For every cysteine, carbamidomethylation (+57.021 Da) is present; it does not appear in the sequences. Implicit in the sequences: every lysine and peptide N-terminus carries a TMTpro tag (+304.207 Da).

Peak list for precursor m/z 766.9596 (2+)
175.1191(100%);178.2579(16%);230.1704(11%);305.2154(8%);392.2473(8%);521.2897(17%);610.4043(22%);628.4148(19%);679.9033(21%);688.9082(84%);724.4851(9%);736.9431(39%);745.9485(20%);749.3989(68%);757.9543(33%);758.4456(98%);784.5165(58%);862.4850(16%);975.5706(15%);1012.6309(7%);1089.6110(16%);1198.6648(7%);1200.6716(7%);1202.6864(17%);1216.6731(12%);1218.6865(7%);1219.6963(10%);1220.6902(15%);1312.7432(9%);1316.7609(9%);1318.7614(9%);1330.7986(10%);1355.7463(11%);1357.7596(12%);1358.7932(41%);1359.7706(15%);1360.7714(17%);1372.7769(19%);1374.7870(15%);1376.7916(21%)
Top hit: SEIDLLNIRR
Confidence: 99%
Mods: only the fixed ones; Calculated monoisotopic mass: 1531.9007 Da; Backbone bonds with an ion: 8 of 9; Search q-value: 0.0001; Protein match: Annexin A6 (Anxa6, P14824); Location: 630-639; Organism: Mus musculus; Order not fixed by the main ion series: I3-D4
Ions assigned:
mz,ion
175.1191,y1
305.2154,intact tag
392.2473,b1
521.2897,b2
679.9033,b9^2
749.3989,b4
757.9543,parent-H2O^2
758.4456,parent-NH3^2
784.5165,y6
862.4850,b5
975.5706,b6
1012.6309,y8
1089.6110,b7
1202.6864,b8
1330.7986,a9
1358.7932,b9

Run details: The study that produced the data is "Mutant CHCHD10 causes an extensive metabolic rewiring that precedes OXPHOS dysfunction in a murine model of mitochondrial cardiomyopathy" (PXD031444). Organism(s): Mus musculus. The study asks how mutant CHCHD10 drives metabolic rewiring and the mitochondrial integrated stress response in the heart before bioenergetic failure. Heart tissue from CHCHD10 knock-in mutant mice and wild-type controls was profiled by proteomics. Sample details: material: heart. Digestion: trypsin. Instrument: Orbitrap Fusion Lumos, HCD.